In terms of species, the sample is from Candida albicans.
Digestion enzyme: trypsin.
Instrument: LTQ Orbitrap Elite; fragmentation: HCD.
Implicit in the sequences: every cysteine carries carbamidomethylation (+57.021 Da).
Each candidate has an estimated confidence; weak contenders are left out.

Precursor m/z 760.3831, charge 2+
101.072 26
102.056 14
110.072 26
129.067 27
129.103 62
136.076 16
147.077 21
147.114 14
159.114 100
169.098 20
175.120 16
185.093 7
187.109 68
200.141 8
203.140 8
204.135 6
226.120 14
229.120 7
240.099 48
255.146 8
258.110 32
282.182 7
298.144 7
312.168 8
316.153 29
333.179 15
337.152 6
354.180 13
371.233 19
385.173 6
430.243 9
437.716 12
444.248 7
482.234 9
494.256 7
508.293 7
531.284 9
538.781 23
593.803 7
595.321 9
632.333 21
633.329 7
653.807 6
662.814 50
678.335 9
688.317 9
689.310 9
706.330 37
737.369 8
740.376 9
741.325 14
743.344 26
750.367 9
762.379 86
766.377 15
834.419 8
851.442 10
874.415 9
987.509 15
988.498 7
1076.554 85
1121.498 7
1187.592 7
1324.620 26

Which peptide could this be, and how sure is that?
SVEQPQQQSHPAIA
Probability correct: 0.99
Other possibilities: none

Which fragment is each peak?
y2 at 203.140; y4 at 371.233; y5 at 508.293; y6 at 595.321; y8 at 851.442; y10 at 1076.554; y10 2+ at 538.781; b2 at 187.109; b3 at 316.153; y8-NH3 at 834.419; y11-NH3 at 1187.592; y11-H2O 2+ at 593.803; b2-H2O at 169.098; b3-H2O at 298.144; a2 at 159.114; PAI internal at 282.182; QPQ internal at 354.180; PQQQSH internal at 706.330; immonium Q at 101.072; immonium E at 102.056; immonium H at 110.072

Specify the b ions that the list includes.
b2 and b3.

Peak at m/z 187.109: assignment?
mz=187.109; ion=b2; description=the first 2 residues (SV), charge 1+

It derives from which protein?
Cta3p (CTA3, A0A1D8PF53), residues 239 to 252.

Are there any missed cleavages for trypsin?
None present.